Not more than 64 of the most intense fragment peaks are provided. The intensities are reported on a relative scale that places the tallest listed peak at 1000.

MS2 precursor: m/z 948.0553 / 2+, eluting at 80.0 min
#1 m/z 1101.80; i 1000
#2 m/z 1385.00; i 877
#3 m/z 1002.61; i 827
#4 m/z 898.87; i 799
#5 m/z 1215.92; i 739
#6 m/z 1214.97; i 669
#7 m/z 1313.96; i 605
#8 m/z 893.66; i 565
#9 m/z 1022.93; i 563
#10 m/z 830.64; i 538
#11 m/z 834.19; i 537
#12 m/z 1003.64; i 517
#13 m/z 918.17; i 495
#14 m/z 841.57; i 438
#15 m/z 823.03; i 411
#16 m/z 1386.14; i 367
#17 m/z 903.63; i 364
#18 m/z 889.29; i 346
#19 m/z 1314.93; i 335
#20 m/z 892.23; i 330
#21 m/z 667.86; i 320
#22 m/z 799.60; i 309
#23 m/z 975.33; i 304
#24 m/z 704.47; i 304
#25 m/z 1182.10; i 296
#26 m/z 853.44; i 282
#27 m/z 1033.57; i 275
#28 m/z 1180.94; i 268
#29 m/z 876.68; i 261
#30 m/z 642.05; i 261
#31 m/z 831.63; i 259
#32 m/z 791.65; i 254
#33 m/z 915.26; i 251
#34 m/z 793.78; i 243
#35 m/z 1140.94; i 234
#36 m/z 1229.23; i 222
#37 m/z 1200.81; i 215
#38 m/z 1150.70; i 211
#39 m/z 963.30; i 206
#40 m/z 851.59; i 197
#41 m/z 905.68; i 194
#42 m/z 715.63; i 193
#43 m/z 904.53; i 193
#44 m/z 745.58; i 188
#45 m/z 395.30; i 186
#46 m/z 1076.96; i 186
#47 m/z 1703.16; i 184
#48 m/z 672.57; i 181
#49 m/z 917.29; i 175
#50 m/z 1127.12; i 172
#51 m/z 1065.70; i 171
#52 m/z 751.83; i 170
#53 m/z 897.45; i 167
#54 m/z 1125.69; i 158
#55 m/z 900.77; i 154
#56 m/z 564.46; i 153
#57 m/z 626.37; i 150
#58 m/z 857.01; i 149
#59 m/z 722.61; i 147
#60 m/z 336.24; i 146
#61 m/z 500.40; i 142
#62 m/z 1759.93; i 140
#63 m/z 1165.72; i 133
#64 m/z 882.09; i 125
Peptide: LDGPKAVLVGDDVTVLKR
P(correct): 0.90
Modified residues: none
Precursor error: +3.8 ppm
Matched intensity: 39%
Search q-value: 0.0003
Source protein: Cobalt-precorrin 5A hydrolase (cbiG, A0A8T5CAB2)
Protein positions: 185-202
Taxon: Haloferax volcanii
Observed mass: 1894.096 Da
Residues the ladder does not order: L1-D2, G3-K5, G10-D11, V13-R18
Assignments: 1101.80 = y10; 1385.00 = y13; 1002.61 = y9; 1214.97 = y11; 1313.96 = y12; 893.66 = b9; 830.64 = y7; 834.19 = y16++; 1003.64 = y9 13C; 1386.14 = y13 13C; 1314.93 = y12 13C; 876.68 = b9-NH3; 831.63 = y7 13C; 715.63 = y6; 1703.16 = b17-H2O; 1065.70 = b11; 564.46 = b6-H2O

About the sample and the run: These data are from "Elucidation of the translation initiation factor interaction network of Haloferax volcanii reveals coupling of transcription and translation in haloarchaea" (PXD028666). The sample was sourced from Haloferax volcanii. The sample: material: cytoplasmic extract, nickel affinity eluate; extract: His6-tag co-affinity isolation, tryptic digest. Digestion enzyme: trypsin. Instrument: LTQ Orbitrap Velos; fragmentation: CID. Fragment masses are of low resolution, good to about 0.5 m/z.